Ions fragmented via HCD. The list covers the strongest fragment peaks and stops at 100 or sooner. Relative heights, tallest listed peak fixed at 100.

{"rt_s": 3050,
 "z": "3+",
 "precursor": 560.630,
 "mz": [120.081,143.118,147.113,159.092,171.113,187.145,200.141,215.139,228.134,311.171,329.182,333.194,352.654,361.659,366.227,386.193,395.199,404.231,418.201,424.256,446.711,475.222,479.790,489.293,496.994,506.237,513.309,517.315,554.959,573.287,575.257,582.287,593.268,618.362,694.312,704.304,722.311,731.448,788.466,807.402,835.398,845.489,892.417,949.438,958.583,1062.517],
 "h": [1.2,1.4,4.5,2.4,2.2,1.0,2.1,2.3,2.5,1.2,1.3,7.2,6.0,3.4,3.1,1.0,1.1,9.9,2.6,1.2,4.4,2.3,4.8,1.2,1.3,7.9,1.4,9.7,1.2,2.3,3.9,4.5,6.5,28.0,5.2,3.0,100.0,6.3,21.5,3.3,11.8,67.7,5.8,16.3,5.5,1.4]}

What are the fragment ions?
147.113 (y(1)); 333.194 (y(2)); 404.231 (y(3)); 517.315 (y(4)); 618.362 (y(5)); 731.448 (y(6)); 366.227 (y(6)(2+)); 788.466 (y(7)); 845.489 (y(8)); 958.583 (y(9)); 479.790 (y(9)(2+)); 506.237 (b(4)); 593.268 (b(5)); 722.311 (b(6)); 361.659 (b(6)(2+)); 835.398 (b(7)); 418.201 (b(7)(2+)); 892.417 (b(8)); 446.711 (b(8)(2+)); 949.438 (b(9)); 475.222 (b(9)(2+)); 1062.517 (b(10)); 582.287 (b(11)(2+)); 575.257 (b(5)-H2O); 704.304 (b(6)-H2O); 352.654 (b(6)-H2O(2+)); 573.287 (b(11)-H2O(2+)); 694.312 (a(6)); 807.402 (a(7)); 554.959 (precursor-NH3(3+)); 143.118 (IG-CO internal); 171.113 (IG internal); 187.145 (IT-CO internal); 215.139 (IT internal); 228.134 (IGG internal); 329.182 (GGIT internal); 120.081 (imm F); 159.092 (imm W)

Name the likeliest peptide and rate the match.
{"RFSDSEIGGITIAWK": "high, 99%"}

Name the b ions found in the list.
b4, b5, b6, b7, b8, b9, b10 and b11.

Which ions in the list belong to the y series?
y1, y2, y3, y4, y5, y6, y7, y8 and y9.